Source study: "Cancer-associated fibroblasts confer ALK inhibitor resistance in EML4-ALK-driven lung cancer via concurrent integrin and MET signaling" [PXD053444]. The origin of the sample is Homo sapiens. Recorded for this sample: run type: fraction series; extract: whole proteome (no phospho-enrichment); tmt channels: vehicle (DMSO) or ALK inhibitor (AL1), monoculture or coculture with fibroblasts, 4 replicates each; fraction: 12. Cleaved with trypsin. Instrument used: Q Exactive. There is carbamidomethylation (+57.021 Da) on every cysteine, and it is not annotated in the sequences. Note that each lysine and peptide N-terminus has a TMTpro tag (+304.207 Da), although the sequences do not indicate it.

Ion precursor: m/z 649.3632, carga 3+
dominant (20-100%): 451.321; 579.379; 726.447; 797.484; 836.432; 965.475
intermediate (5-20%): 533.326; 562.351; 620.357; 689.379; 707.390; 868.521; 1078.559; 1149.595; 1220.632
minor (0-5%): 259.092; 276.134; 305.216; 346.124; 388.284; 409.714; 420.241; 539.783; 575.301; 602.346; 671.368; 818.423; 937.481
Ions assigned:
m/z 451.32: y1
m/z 579.38: y2
m/z 726.45: y3
m/z 797.48: y4
m/z 868.52: y5
m/z 420.24: b1
m/z 533.33: b2
m/z 620.36: b3
m/z 707.39: b4
m/z 836.43: b5
m/z 965.48: b6
m/z 1078.56: b7
m/z 1149.60: b8
m/z 1220.63: b9
m/z 562.35: y2-NH3
m/z 602.35: b3-H2O
m/z 689.38: b4-H2O
m/z 818.42: b5-H2O
m/z 937.48: a6
m/z 259.09: int EE
m/z 276.13: int FQ
m/z 346.12: int SEE
m/z 305.22: tag ion
Peptide candidates:
* DLSSEELAAFQK: 99%
Chemical formula: C74[13C]14H142N16[15N]4O28
Theoretical neutral mass: 1945.0654 Da
Mass error: +1.2 ppm
Matched intensity: 97%
Backbone bonds with an ion: 11 of 11
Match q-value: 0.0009
Organism: Homo sapiens
Neutral mass: 1945.068 Da